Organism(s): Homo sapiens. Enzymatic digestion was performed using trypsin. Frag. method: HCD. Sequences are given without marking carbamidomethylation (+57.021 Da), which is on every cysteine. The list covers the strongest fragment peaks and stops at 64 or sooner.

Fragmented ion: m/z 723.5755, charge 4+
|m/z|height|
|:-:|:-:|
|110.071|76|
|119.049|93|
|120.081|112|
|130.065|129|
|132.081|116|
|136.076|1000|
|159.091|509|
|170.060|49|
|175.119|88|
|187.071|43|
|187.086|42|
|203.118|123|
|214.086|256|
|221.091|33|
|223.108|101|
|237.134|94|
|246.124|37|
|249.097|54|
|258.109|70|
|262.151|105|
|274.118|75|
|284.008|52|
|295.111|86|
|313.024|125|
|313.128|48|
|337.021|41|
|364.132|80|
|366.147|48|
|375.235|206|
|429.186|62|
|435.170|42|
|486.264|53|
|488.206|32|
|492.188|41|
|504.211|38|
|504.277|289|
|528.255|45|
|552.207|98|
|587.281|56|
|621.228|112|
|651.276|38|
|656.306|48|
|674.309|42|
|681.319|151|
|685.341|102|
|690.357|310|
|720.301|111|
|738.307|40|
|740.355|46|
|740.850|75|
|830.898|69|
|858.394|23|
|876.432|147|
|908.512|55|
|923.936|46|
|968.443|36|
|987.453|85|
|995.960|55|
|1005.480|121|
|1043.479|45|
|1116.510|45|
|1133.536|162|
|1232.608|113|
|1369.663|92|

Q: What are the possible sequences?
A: FM[Oxidation]AGEVSYGSWYQHVQEWWELSR
Assignment confidence: near certain
Competing matches: none found

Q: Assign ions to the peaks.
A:
immonium H: 110.07
immonium F: 120.08
immonium Y: 136.08
immonium W: 159.09
y1+: 175.12
GE internal: 187.07
YG internal: 221.09
HV internal: 237.13
SW-CO internal: 246.12
QE internal: 258.11
y2+: 262.15
SW internal: 274.12
b2+: 295.11
b3+: 366.15
y3+: 375.24
YQH internal: 429.19
y4-H2O+: 486.26
y4+: 504.28
YQHV internal: 528.26
b5+: 552.21
b6-CH4SO+: 587.28
b6+: 651.28
b7-CH4SO+: 674.31
y10++: 685.34
y5+: 690.36
b7-H2O+: 720.30
b7+: 738.31
y11-H2O++: 740.36
y11-NH3++: 740.85
y12++: 830.90
y6+: 876.43
y13++: 923.94
y15++: 995.96
y7+: 1005.48
y8-NH3+: 1116.51
y8+: 1133.54
y9+: 1232.61
y10+: 1369.66

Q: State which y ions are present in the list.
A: y1, y2, y3, y4, y5, y6, y7, y8, y9, y10, y12, y13 and y15.